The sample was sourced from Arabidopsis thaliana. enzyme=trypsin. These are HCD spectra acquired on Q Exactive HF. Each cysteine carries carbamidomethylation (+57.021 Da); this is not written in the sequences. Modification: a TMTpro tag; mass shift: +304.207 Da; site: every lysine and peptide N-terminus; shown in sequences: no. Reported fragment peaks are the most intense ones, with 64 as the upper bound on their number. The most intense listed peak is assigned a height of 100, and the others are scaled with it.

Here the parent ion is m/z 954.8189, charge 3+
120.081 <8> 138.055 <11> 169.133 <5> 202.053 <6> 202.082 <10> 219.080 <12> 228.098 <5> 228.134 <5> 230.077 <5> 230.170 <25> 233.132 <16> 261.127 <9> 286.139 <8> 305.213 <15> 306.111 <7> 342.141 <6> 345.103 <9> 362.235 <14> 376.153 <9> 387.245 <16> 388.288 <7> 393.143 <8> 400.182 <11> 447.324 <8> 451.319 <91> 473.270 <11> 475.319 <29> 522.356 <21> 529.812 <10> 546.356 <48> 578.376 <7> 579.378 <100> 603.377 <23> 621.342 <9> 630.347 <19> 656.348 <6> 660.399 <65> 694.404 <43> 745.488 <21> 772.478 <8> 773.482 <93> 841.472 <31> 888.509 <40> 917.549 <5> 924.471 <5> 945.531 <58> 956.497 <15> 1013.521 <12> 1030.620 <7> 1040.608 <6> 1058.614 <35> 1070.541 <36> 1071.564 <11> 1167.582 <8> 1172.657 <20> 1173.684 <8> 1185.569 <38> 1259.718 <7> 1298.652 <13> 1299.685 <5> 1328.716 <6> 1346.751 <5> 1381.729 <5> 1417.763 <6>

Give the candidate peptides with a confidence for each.
GLAGGLN[Deamidated]GLNSSAM[Oxidation]IDGGDFDGAK (prob. 99%)

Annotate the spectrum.
| m/z | ion |
|---|---|
| 451.319 | y1 |
| 522.356 | y2 |
| 579.378 | y3 |
| 694.404 | y4 |
| 841.472 | y5 |
| 956.497 | y6 |
| 1013.521 | y7 |
| 1070.541 | y8 |
| 1185.569 | y9 |
| 1298.652 | y10 |
| 362.235 | b1 |
| 475.319 | b2 |
| 546.356 | b3 |
| 603.377 | b4 |
| 660.399 | b5 |
| 773.482 | b6 |
| 888.509 | b7 |
| 945.531 | b8 |
| 1058.614 | b9 |
| 1172.657 | b10 |
| 1417.763 | b13 |
| 1040.608 | b9-18 |
| 1328.716 | b12-18 |
| 447.324 | a2 |
| 745.488 | a6 |
| 1030.620 | a9 |
| 202.082 | int NS |
| 219.080 | int AM[Oxidation] |
| 228.134 | int LN |
| 230.077 | int DGG |
| 233.132 | int M[Oxidation]I-28 |
| 261.127 | int M[Oxidation]I |
| 286.139 | int GLN[Deamidated] |
| 306.111 | int SAM[Oxidation] |
| 345.103 | int DGGD |
| 376.153 | int M[Oxidation]ID |
| 393.143 | int SSAM[Oxidation] |
| 400.182 | int N[Deamidated]GLN |
| 120.081 | immonium F |
| 305.213 | whole tag |

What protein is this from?
Protochlorophyllide reductase B, chloroplastic (PORB, P21218), residues 251 to 274 (not unique: other genes encoding it, 1).

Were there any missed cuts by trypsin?
Missed sites: 0.

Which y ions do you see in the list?
y1, y2, y3, y4, y5, y6, y7, y8, y9 and y10.